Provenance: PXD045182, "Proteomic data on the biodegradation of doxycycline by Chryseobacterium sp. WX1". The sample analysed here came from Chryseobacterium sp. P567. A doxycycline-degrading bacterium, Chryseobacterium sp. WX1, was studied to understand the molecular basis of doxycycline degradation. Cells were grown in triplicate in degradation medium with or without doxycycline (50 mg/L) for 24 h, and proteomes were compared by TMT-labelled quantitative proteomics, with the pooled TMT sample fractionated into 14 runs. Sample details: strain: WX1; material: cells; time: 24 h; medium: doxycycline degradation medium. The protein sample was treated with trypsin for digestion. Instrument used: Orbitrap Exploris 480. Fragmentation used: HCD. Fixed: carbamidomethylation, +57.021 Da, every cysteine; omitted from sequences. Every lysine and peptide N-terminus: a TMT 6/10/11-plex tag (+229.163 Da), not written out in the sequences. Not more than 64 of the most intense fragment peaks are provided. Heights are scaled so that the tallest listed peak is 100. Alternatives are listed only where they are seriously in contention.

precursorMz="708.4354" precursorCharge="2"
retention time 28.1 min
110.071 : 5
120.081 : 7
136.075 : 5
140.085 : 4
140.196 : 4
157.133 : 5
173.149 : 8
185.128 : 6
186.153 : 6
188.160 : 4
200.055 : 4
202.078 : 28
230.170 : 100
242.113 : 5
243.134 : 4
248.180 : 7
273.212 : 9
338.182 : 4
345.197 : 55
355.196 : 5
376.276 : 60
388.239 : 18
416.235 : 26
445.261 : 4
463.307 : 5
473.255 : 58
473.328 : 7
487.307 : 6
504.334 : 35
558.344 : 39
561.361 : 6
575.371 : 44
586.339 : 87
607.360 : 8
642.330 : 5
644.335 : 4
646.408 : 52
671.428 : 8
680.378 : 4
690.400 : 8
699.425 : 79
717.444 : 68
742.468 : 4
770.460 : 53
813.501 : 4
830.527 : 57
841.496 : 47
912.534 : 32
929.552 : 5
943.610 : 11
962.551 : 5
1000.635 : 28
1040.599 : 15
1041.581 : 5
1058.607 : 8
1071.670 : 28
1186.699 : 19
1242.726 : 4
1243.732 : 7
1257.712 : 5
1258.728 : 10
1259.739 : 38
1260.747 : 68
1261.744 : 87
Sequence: DAGIIAAAQK 99%
Modifications: only the fixed ones
Elemental formula: C57[13C]8H112N14[15N]2O18
Monoisotopic mass: 1414.8550 Da
Precursor mass error: +0.9 ppm
Share of listed intensity explained: 71%
Bonds covered: 9 of 9
Residues the ladder does not order: none
Marked peaks: 376.28: y(1), 504.33: y(2), 575.37: y(3), 646.41: y(4), 717.44: y(5), 830.53: y(6), 943.61: y(7), 1000.64: y(8), 1071.67: y(9), 345.20: b(1), 416.24: b(2), 473.26: b(3), 586.34: b(4), 699.43: b(5), 770.46: b(6), 841.50: b(7), 912.53: b(8), 1040.60: b(9), 487.31: y(2)-NH3, 558.34: y(3)-NH3, 813.50: y(6)-NH3, 388.24: a(2), 445.26: a(3), 671.43: a(5), 742.47: a(6), 157.13: int. IA-CO, 185.13: int. IA, 230.17: cleaved tag